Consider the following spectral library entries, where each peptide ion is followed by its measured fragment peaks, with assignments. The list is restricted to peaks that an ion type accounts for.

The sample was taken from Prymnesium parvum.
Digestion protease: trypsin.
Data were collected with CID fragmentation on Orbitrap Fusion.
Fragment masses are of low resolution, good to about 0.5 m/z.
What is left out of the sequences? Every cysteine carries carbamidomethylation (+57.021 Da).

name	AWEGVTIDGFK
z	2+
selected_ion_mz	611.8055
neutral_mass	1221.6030
230.14=21 <a2>;
258.10=85 <b2>;
351.15=14 <y3>;
387.22=31 <b3>;
444.10=8 <b4>;
466.27=17 <y4>;
543.18=47 <b5>;
576.40=11 <y10^2>;
579.23=12 <y5>;
602.71=51 <prec-H2O^2>;
644.35=22 <b6>;
680.40=100 <y6>;
681.24=25 <y6 isotope>;
836.49=99 <y8>;
837.43=41 <y8 isotope>;
872.51=11 <b8>;
965.54=96 <y9>
Assignment confidence: 0.99

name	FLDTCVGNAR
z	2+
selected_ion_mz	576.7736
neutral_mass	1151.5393
233.21=37 <a2>;
246.17=7 <y2>;
261.17=28 <b2>;
360.08=7 <y3>;
376.15=24 <b3>;
417.27=54 <y4>;
437.73=9 <y8-H2O^2>;
446.79=7 <y8^2>;
449.24=6 <a4>;
477.18=6 <b4>;
503.25=5 <y9^2>;
516.33=27 <y5>;
567.76=80 <prec-H2O^2>;
637.26=13 <b5>;
676.32=30 <y6>;
736.31=21 <b6>;
777.42=33 <y7>;
874.42=13 <y8-H2O>;
875.57=8 <y8-H2O isotope>;
892.37=100 <y8>;
1005.62=8 <y9>
Assignment confidence: 0.99

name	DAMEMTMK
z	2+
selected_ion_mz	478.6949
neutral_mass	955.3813
147.10=10 <y1>;
159.07=22 <a2>;
187.08=37 <b2>;
261.11=6 <y2-NH3>;
278.19=5 <y2>;
318.14=16 <b3>;
379.25=25 <y3>;
385.68=26 <y6^2>;
447.14=13 <b4>;
469.74=49 <prec-H2O^2>;
510.26=24 <y4>;
578.25=5 <b5>;
639.32=71 <y5>;
679.27=5 <b6>;
770.38=100 <y6>;
810.36=9 <b7>
Assignment confidence: 0.99